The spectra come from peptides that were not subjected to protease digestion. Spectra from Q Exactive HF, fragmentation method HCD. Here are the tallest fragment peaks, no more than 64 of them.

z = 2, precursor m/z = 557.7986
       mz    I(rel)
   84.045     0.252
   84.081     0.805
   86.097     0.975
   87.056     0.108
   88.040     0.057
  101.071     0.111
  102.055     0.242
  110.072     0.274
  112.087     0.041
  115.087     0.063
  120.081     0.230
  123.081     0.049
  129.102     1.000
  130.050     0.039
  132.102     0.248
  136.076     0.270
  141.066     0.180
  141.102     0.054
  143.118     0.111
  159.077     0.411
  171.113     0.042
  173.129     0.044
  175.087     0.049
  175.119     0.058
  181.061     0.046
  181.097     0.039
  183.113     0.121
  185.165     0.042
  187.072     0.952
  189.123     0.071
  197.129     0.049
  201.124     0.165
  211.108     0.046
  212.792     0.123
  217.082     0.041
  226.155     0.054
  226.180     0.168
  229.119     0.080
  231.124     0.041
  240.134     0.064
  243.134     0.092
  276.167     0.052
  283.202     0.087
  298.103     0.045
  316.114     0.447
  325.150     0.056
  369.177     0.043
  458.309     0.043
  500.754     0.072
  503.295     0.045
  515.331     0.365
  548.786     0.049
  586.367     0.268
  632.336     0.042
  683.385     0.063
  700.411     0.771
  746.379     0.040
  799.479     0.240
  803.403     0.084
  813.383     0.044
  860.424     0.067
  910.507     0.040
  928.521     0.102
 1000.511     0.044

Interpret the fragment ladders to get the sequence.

The precursor has m/z 557.7986 and charge 2+, which gives a neutral mass of 1113.583 Da.

y ladder from the C-terminus, baseline water + proton = 19.018:
y1 132.102: +113.084 = L/I
y2 189.123: +57.021 = G
y4 458.309: +269.186 = a gap (could be L/I + R, in either order)
y5 515.331: +57.022 = G
y6 586.367: +71.036 = A
y7 700.411: +114.044 = N
y8 799.479: +99.068 = V
y9 928.521: +129.042 = E
The whole peptide (MH+) lies 186.07 above the last y ion, matching a gap (could be W, or A + D, or E + G, in either order)

The b ladder begins at 1.007 (a proton) and is read from the N-terminus:
b(n) 187.072: +186.065 = a gap (could be W, or A + D, or E + G, in either order)
b(n) 316.114: +129.042 = E
b(n) 813.383: +497.269 = a stretch of undetermined residues
What is left from the last b ion to MH+ less water: 283.20 = a stretch of undetermined residues

Across the two ladders, b 813.383 to the complement of y 458.309: 156.09 = R
Across the two ladders, b 813.383 to the complement of y 189.123: 113.09 = L/I

Together the steps give <186.065>EVNAGRLGL, with each open stretch written as its mass. L is written for L/I.

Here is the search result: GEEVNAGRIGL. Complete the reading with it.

GE weighs 186.064, for the gap of 186.065.
Total: 1113.578 Da calculated, 1113.583 Da from the precursor.

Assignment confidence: 99%
Interpreted peaks: {"y1+": 132.102, "y2+": 189.123, "y4+": 458.309, "y5+": 515.331, "y6+": 586.367, "y7+": 700.411, "y8+": 799.479, "y9+": 928.521, "b2+": 187.072, "b3+": 316.114, "b8+": 813.383, "y2-H2O+": 171.113, "y7-NH3+": 683.385, "y9-H2O+": 910.507, "b3-H2O+": 298.103, "a2+": 159.077, "precursor-H2O++": 548.786, "internal-EV-CO": 201.124, "internal-EV-H2O": 211.108, "internal-EV": 229.119, "immonium E-H2O": 84.045, "immonium L/I": 86.097, "immonium N": 87.056, "immonium E": 102.055, "immonium R-NH3": 112.087}